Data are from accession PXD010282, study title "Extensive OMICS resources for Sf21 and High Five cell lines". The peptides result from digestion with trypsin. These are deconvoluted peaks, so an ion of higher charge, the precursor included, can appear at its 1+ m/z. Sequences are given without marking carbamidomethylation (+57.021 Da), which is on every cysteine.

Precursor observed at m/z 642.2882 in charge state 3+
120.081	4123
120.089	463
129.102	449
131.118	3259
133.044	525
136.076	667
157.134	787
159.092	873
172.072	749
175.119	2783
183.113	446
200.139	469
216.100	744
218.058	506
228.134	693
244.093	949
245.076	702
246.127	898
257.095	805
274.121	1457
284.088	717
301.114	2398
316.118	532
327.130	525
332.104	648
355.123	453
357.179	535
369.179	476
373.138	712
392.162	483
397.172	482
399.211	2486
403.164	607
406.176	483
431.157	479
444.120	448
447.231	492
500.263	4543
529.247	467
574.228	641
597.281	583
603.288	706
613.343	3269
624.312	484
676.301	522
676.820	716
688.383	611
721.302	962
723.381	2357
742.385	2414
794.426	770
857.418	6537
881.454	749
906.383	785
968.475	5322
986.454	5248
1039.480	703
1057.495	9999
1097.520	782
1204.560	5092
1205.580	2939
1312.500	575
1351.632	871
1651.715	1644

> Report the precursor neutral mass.
A neutral mass of 1923.843 Da follows from (m/z − 1.00728) × 3.

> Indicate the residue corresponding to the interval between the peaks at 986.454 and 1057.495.
Observed 71.041, residue mass 71.037, matched to alanine (A).

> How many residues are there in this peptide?
16 residues.

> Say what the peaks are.
175.12: y(1)
399.21: y(3)
500.26: y(4)
613.34: y(5)
742.39: y(6)
857.42: y(7)
986.45: y(8)
1057.50: y(9)
529.25: y(9) 2+
1204.56: y(10)
1351.63: y(11)
1651.72: y(14)
906.38: y(15) 2+
274.12: b(2)
574.23: b(5)
721.30: b(6)
1312.50: b(11)
1039.48: y(9)-H2O
246.13: a(2)
172.07: internal-GN
216.10: internal-NE-CO
218.06: internal-CG
244.09: internal-NE
245.08: internal-ED
301.11: internal-GNE
332.10: internal-CGN
120.08: F immonium
133.04: C(cam) immonium

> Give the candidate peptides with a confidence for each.
LCGNEFFAEDELTSHR
Chance of being right: 0.99
Could also be: none in contention

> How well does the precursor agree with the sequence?
The theoretical value, m/z 642.2880, yields a relative error of +0.3 ppm.

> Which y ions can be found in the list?
y1, y3, y4, y5, y6, y7, y8, y9, y10, y11, y14 and y15.

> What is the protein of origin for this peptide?
Probable inactive tRNA-specific adenosine deaminase-like protein 3 (LOC113500320, A0A7E5W9J2, Trichoplusia ni), residues 159 to 174.